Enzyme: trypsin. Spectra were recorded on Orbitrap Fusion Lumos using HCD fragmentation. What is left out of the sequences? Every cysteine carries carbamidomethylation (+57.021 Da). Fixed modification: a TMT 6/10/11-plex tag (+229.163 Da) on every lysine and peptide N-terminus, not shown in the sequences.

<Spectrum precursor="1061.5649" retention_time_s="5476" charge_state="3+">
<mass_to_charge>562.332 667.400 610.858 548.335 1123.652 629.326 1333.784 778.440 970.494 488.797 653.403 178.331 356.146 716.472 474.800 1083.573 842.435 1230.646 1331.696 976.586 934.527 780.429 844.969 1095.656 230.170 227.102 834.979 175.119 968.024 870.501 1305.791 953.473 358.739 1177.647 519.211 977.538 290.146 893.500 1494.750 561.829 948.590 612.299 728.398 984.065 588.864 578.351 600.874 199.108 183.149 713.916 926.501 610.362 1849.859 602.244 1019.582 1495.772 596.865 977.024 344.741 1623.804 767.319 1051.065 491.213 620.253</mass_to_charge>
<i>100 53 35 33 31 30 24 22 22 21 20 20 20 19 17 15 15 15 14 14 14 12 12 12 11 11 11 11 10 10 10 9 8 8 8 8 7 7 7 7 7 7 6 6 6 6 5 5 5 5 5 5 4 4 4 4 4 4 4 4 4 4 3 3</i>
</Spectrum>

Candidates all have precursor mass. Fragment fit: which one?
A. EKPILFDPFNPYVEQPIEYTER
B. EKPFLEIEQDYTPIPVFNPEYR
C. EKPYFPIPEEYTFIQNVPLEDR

C. The counts of b and y ions that match are 3 for A, 4 for B and 23 for C.

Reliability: 0.99
Fragment ions:
y1	175.119
int(PE-CO)	199.108
int(PE)	227.102
tag ion	230.170
y2	290.146
int(PEE)	356.146
b2^2	358.739
b4^2	488.797
int(PEEY)	519.211
b5^2	562.332
b6^2	610.858
y5-NH3	612.299
int(PEEYT)	620.253
y5	629.326
b7^2	667.400
b2	716.472
y6	728.398
y7	842.435
b10^2	844.969
b11^2	926.501
a4	948.590
y8-NH3	953.473
b12-H2O^2	968.024
y8	970.494
b4	976.586
b12^2	977.024
y9	1083.573
a5	1095.656
b5	1123.652
y10	1230.646
a7	1305.791
y11	1331.696
b7	1333.784
y12	1494.750
b21-H2O^2	1495.772
y13	1623.804